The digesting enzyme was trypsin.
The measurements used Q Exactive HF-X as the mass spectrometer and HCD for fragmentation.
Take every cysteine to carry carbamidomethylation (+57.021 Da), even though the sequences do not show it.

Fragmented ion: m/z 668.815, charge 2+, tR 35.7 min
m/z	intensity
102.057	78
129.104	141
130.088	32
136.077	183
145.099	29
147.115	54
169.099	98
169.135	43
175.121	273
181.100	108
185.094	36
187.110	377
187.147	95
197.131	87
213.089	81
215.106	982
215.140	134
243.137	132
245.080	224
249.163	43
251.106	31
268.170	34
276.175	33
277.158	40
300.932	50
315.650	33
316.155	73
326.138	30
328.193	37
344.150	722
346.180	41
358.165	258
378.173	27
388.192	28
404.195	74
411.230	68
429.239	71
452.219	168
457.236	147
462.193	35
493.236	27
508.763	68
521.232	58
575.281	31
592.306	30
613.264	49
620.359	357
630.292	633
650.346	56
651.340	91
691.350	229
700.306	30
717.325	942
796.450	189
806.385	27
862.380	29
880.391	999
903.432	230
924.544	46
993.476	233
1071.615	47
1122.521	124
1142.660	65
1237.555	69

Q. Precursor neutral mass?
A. It is 1335.615 Da, since (m/z − 1.00728) × 2 gives that value.

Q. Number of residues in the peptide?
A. Residue count: 11.

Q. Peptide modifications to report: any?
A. No.

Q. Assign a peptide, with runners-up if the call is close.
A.
1) VDELYSPENDR [secure]

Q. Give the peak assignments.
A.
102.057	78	immonium E
129.104	141	n/a
130.088	32	n/a
136.077	183	immonium Y
145.099	29	n/a
147.115	54	n/a
169.099	98	n/a
169.135	43	n/a
175.121	273	y1+
181.100	108	n/a
185.094	36	int SP
187.110	377	a2+
187.147	95	n/a
197.131	87	n/a
213.089	81	n/a
215.106	982	b2+
215.140	134	int EL-CO
243.137	132	int EL
245.080	224	int DE
249.163	43	int LY-CO
251.106	31	int YS
268.170	34	n/a
276.175	33	n/a
277.158	40	int LY
300.932	50	n/a
315.650	33	y5++
316.155	73	a3+
326.138	30	b3-H2O+
328.193	37	n/a
344.150	722	b3+
346.180	41	n/a
358.165	258	int DEL
378.173	27	n/a
388.192	28	n/a
404.195	74	y3+
411.230	68	n/a
429.239	71	a4+
452.219	168	n/a
457.236	147	b4+
462.193	35	n/a
493.236	27	int ELYS
508.763	68	n/a
521.232	58	int DELY
575.281	31	n/a
592.306	30	n/a
613.264	49	y5-NH3+
620.359	357	n/a
630.292	633	y5+
650.346	56	n/a
651.340	91	n/a
691.350	229	n/a
700.306	30	n/a
717.325	942	y6+
796.450	189	n/a
806.385	27	n/a
862.380	29	y7-H2O+
880.391	999	y7+
903.432	230	n/a
924.544	46	n/a
993.476	233	y8+
1071.615	47	n/a
1122.521	124	y9+
1142.660	65	n/a
1237.555	69	y10+